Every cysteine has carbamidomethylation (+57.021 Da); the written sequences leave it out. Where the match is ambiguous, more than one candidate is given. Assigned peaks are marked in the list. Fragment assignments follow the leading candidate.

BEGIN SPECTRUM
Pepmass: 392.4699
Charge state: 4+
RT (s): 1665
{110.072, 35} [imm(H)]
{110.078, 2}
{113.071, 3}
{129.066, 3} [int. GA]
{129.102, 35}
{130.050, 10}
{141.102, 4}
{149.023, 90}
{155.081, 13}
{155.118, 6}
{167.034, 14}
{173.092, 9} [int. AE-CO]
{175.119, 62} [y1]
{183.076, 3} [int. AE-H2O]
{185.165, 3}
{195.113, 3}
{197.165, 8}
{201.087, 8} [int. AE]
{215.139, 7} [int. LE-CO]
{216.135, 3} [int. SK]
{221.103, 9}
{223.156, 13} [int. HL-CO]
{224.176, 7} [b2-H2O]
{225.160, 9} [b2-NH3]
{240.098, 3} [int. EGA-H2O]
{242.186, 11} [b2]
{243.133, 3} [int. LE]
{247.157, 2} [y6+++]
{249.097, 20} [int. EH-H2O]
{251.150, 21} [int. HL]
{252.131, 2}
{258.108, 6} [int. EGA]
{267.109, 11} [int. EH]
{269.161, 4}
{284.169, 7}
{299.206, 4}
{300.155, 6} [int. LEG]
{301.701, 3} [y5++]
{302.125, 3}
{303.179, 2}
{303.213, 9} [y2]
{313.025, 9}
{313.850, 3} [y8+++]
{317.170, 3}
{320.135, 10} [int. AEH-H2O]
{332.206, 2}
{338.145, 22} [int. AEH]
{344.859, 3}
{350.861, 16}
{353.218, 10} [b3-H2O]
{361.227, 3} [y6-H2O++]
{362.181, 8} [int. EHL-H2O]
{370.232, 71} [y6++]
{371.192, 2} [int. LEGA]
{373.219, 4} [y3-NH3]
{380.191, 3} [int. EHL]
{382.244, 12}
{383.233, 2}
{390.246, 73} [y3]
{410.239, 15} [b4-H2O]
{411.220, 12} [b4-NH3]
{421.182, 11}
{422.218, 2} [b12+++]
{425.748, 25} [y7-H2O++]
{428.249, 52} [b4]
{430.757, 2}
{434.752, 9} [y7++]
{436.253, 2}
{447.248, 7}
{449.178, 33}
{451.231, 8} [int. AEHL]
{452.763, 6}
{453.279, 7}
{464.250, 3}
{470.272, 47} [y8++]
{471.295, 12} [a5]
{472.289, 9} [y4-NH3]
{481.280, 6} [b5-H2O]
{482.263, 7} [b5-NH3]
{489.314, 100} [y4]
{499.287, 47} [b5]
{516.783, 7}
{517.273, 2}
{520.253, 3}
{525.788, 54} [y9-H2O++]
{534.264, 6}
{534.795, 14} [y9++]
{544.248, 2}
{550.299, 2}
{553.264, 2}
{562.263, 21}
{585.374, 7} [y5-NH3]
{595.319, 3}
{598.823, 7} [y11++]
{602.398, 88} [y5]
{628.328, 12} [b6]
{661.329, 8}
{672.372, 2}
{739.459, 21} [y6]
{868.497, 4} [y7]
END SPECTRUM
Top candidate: KLEGAEAEHLVSKR (99%)
Mods: none; Monoisotopic mass: 1565.8526 Da; Precursor error: -1.3 ppm; Share of listed intensity explained: 72%; Cleavages seen: 12 of 13; From protein: Myelin transcription factor 1 (MYT1, Q01538); Neutral mass: 1565.850 Da; Order not shown by the fragments: K1-L2

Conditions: The biological material was derived from Homo sapiens. Proteins were cut into peptides with trypsin. The fragmentation method was HCD.